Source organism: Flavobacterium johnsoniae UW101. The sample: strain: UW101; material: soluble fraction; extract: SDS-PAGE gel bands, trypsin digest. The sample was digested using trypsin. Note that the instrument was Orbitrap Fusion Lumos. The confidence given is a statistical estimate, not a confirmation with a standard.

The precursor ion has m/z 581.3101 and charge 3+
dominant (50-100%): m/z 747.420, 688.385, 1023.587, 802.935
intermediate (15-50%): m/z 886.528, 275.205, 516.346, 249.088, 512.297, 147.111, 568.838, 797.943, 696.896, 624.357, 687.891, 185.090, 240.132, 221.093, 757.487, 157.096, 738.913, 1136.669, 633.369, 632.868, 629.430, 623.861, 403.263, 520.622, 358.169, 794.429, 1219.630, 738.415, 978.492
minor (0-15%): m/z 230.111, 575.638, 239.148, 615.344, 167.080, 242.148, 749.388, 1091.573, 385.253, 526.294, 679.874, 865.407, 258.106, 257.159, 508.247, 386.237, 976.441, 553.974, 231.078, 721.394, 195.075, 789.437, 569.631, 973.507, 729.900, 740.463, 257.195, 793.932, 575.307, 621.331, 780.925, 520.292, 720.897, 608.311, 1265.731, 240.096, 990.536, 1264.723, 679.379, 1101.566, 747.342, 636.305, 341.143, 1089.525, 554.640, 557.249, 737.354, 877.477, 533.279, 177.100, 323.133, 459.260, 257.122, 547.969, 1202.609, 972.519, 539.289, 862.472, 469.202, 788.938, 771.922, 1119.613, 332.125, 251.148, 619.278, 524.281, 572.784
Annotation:
147.111	y1
275.205	y2
403.263	y3
516.346	y4
629.430	y5
757.487	y6
886.528	y7
1023.587	y8
512.297	y8^2
1136.669	y9
568.838	y9^2
1264.723	y10
632.868	y10^2
696.896	y11^2
747.420	y12^2
797.943	y13^2
249.088	b2
557.249	b9^2
257.195	y2-H2O
385.253	y3-H2O
386.237	y3-NH3
740.463	y6-NH3
623.861	y10-H2O^2
624.357	y10-NH3^2
687.891	y11-H2O^2
688.385	y11-NH3^2
738.415	y12-H2O^2
738.913	y12-NH3^2
788.938	y13-H2O^2
789.437	y13-NH3^2
185.090	b2-CH4SO
231.078	b2-H2O
332.125	b3-H2O
221.093	a2
575.307	prec-H2O^3
575.638	prec-NH3^3
230.111	internal TQ
240.096	internal EQ-H2O
242.148	internal QL
251.148	internal LH
257.122	internal QQ
257.159	internal QK
258.106	internal EQ
358.169	internal TQQ
508.247	internal QLHE
633.369	y10^2 iso1
1265.731	y10 iso1
Ranking: {"M(ox)TTQQLHEQILQKK": "99%"}
Modifications: oxidation on M1
Theoretical neutral mass: 1740.9193 Da
Precursor mass error: -6.2 ppm
Matched intensity: 66%
Bond coverage: 13 of 13
Protein match: Orotidine 5'-phosphate decarboxylase (pyrF, A5FHG4)
Protein positions: 1-14
Taxon: Flavobacterium johnsoniae
Stretches of unproven order: none